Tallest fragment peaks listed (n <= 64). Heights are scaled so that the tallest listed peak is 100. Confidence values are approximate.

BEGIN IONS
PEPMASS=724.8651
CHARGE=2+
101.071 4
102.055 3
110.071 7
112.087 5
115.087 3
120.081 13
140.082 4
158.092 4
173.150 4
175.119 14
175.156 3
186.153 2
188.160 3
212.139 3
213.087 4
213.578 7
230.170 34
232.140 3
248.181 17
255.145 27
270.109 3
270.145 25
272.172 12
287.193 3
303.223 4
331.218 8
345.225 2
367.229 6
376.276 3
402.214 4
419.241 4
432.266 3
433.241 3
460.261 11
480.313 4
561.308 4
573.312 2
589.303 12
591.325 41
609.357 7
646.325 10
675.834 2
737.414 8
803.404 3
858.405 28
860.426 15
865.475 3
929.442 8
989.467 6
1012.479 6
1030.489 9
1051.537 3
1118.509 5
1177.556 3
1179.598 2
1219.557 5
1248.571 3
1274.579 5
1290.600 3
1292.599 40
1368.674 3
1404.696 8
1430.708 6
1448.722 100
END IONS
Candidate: (tmt)-TEEGPDATFPR
Est. probability: 99%
PTMs: a TMT 6/10/11-plex tag on the N-terminus | Formula: C60[13C]4H98N15[15N]O22 | Precursor mass error: +0.7 ppm | Cleavages seen: 9 of 10 | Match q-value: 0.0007 | Protein: Isoform 2C2A of Collagen alpha-2(VI) chain (COL6A2, P12110-2) | Taxon: Homo sapiens | Measured neutral mass: 1447.716 Da | Residues whose order the peaks leave open: P5-D6
Fragment annotation: precursor (1448.722) | y5 (591.325) | cleaved tag (230.170) | b6 (858.405) | y2-NH3 (255.145) | y8 (860.426) | y1 (175.119) | F immonium (120.081) | b3 (589.303) | y2 (272.172) | b2 (460.261) | b4 (646.325) | b8 (1030.489) | b1 (331.218) | b7 (929.442) | b8-H2O (1012.479) | y9 (989.467) | y10 (1118.509) | R-NH3 immonium (112.087) | a1 (303.223) | a3 (561.308) | y3 (419.241) | y1-NH3 (158.092) | internal-PD (213.087) | internal-GPD (270.109) | b9 (1177.556) | y7 (803.404) | a2 (432.266) | E immonium (102.055) | y5-H2O (573.312)

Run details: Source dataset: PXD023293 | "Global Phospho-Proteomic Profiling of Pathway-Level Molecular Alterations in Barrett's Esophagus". Sample: Homo sapiens. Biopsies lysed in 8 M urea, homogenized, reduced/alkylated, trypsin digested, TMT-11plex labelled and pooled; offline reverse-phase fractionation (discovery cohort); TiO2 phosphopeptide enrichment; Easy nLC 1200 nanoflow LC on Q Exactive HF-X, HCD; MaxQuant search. Sample details: material: esophageal biopsy; multiplexed: Barrett's esophagus, paired adjacent normal and non-Barrett's control biopsies. Cleavage enzyme: trypsin. Mass spectrometer used: Q Exactive HF-X. The peak lists were processed by MaxQuant, which moves fragments of known charge to their 1+ m/z.